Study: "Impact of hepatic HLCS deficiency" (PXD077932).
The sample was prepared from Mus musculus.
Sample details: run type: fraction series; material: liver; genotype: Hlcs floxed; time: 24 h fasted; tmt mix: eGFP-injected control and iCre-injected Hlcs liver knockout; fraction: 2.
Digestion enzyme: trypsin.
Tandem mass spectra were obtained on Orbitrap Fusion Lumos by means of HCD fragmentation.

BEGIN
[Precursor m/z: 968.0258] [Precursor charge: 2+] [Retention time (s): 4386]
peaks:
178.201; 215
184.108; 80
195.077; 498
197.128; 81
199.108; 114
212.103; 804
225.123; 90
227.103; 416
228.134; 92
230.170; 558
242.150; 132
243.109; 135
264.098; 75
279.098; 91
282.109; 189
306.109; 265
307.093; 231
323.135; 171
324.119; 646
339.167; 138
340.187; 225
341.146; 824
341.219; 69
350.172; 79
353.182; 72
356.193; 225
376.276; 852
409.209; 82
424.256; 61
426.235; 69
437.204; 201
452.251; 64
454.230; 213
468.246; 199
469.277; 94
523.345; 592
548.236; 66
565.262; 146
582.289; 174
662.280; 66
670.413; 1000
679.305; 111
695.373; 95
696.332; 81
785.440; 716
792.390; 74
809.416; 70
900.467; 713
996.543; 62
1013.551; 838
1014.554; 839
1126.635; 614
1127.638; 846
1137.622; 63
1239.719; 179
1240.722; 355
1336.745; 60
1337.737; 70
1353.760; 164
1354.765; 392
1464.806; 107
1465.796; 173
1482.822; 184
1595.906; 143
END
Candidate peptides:
- NPELQNLLLDDFFK(tmt), 0.99
Modified residues: a TMT 6/10/11-plex tag on K14 | Molecular formula: C87[13C]4H140N19[15N]O26 | Calculated monoisotopic mass: 1934.0352 Da | Error: +0.9 ppm | Explained intensity: 81% | Backbone bonds with an ion: 12 of 13 | Protein match: 6-phosphogluconate dehydrogenase, decarboxylating (Pgd, Q9DCD0) | Residues: 383-396 | Organism: Mus musculus | Measured neutral mass: 1934.037 Da | Stretches of unproven order: N1-P2
Peak annotations:
184.108,a2+
195.077,b2-NH3+
199.108,int(PE-CO)
212.103,b2+
227.103,int(PE)
228.134,int(NL)
230.170,whole tag
242.150,int(LQ)
243.109,int(QN)
323.135,b3-H2O+
324.119,b3-NH3+
340.187,int(PEL)
341.146,b3+
341.219,int(NLL)
356.193,int(LQN)
376.276,y1+
426.235,a4+
437.204,b4-NH3+
454.230,b4+
468.246,int(PELQ)
469.277,int(LQNL)
523.345,y2+
565.262,b5-NH3+
582.289,b5+
670.413,y3+
679.305,b6-NH3+
695.373,int(PELQNL)
696.332,b6+
785.440,y4+
792.390,b7-NH3+
809.416,b7+
900.467,y5+
1013.551,y6+
1014.554,y6+ 13C
1126.635,y7+
1127.638,y7+ 13C
1239.719,y8+
1336.745,y9-NH3+
1353.760,y9+
1464.806,y10-NH3+